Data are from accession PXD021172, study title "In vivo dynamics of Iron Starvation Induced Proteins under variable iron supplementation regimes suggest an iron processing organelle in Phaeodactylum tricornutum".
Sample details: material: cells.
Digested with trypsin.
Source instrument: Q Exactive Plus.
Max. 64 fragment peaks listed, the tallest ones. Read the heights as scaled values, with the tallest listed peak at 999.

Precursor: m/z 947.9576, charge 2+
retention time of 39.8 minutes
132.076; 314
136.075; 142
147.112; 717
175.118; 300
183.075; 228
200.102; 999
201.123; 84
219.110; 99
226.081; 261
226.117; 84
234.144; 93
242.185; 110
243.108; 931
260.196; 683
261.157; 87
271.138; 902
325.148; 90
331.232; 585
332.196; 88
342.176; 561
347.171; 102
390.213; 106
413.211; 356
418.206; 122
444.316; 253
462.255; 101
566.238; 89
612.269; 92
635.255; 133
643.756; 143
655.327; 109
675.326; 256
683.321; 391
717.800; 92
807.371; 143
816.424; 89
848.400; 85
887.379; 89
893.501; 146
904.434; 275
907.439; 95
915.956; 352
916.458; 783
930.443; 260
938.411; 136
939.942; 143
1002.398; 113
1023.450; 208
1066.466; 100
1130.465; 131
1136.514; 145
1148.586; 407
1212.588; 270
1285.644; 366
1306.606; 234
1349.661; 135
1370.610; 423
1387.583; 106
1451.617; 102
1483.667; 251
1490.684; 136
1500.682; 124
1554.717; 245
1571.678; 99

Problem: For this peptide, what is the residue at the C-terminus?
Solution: K, lysine.

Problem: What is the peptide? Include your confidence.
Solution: AQAFQHGM[+15.9949]DQSSFLALK
ID confidence: 0.99
Runners-up: none close

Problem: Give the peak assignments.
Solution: 200.102 b2 | 271.138 b3 | 147.112 y1 | 260.196 y2 | 331.232 y3 | 1148.586 y11-CH4SO | 683.321 b6 | 1285.644 y12-CH4SO | 915.956 parent-CH4SO^2 | 1212.588 y11 | 675.326 y12^2 | 444.316 y4 | 183.075 b2-NH3 | 893.501 y8 | 643.756 b12-H2O^2 | 938.411 b9-CH4SO | 1130.465 b10 | 1500.682 b14-CH4SO | 418.206 b4 | 1002.398 b9 | 242.185 y2-H2O | 655.327 a6 | 390.213 a4 | 347.171 internal-QAF | 1066.466 b10-CH4SO | 219.110 internal-AF | 887.379 b8 | 332.196 internal-FLA | 261.157 internal-FL | 848.400 y15^2

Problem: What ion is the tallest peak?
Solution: You are looking at b2 at m/z 200.102, which corresponds to the first 2 residues (AQ), charge 1+.

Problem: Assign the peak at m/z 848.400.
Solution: The ion y15^2 gives the peak at m/z 848.400; it corresponds to the last 15 residues (AFQHGMDQSSFLALK), charge 2+.

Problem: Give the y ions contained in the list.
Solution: y1, y2, y3, y4, y8, y11, y12 and y15.